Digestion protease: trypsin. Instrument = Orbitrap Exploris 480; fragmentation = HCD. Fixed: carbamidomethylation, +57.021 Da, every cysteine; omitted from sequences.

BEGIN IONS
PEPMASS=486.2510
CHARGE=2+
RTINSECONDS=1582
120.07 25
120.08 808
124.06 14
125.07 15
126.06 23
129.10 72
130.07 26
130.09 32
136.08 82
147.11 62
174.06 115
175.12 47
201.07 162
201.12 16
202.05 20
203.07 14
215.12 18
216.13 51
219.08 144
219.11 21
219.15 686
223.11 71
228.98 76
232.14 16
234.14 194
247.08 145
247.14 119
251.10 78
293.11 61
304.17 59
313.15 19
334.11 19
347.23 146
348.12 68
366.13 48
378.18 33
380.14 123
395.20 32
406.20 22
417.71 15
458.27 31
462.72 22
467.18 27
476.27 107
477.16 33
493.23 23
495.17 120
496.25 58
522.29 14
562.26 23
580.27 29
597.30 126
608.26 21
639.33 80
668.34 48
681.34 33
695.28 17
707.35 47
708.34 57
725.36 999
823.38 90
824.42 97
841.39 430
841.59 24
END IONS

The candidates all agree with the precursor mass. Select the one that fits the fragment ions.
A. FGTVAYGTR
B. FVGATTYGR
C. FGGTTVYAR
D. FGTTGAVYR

Candidate B, FVGATTYGR.

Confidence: firm
Fragment assignments:
m/z 120.08: Imm-F
m/z 136.08: Imm-Y
m/z 175.12: y1
m/z 215.12: y2-NH3
m/z 219.15: a2
m/z 232.14: y2
m/z 247.14: b2
m/z 304.17: b3
m/z 378.18: y3-NH3
m/z 395.20: y3
m/z 496.25: y4
m/z 580.27: y5-NH3
m/z 597.30: y5
m/z 668.34: y6
m/z 707.35: y7-H2O
m/z 708.34: y7-NH3
m/z 725.36: y7
m/z 824.42: y8
Further peaks fit a co-eluting peptide: MDSYELSK, charge 2, m/z 486.72; its peaks: y1 147.11, y2 234.14, b2 247.08, b3 334.11, y3 347.23, y4 476.27, y5 639.33, y7 841.39